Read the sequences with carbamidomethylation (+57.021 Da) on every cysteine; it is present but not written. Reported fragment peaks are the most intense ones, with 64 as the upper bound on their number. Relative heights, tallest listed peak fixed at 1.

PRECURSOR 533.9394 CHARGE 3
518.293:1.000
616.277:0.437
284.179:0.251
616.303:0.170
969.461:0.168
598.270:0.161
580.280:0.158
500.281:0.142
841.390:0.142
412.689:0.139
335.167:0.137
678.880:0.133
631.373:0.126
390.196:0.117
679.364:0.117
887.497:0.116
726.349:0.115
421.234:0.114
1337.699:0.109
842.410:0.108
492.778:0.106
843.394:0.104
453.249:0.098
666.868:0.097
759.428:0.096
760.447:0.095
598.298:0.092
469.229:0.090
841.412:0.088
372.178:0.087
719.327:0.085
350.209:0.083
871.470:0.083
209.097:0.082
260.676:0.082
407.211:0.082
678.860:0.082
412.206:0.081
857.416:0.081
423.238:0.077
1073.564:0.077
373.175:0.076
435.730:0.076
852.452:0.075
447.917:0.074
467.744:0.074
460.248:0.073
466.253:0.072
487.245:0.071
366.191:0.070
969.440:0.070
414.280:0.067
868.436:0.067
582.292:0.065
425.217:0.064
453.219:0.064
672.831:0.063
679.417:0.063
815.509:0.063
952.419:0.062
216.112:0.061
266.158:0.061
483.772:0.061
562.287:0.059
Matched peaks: y2 = 284.179; y3 = 421.234; y4 = 518.293; y5 = 631.373; y6 = 759.428; y7 = 887.497; y8^2 = 492.778; y11^2 = 678.860; b5 = 616.277; b7 = 841.390; b8 = 969.440; y4-H2O = 500.281; y7-NH3^2 = 435.730; b4-H2O = 469.229; b5-H2O = 598.270; b7-NH3^2 = 412.689; b8-NH3 = 952.419; a2 = 216.112; internal PHH = 372.178; internal KDE = 373.175; y11^2+i = 679.364
Ranking:
#1 GWKDEPQQIPHHK (0.99)
Mods: none
Bonds covered: 8 of 12
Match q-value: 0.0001
Neutral mass: 1598.796 Da
Residues whose order the peaks leave open: G1-W2, K3-E5, H12-K13

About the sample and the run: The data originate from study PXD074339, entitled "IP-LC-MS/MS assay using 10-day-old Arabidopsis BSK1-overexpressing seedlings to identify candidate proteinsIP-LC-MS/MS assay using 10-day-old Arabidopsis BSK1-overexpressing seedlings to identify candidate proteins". Sample origin: Arabidopsis thaliana. Seedling proteins extracted in sucrose/Tris buffer, anti-GFP magnetic bead immunoprecipitation, DTT reduction, iodoacetamide alkylation, trypsin digestion; Easy-nLC 1200 coupled to timsTOF Pro LC-MS/MS. The sample: material: seedlings; time: 10 days; extract: anti-GFP immunoprecipitation. The proteins were cleaved with trypsin. Tandem mass spectra were obtained on timsTOF Pro by means of CID fragmentation.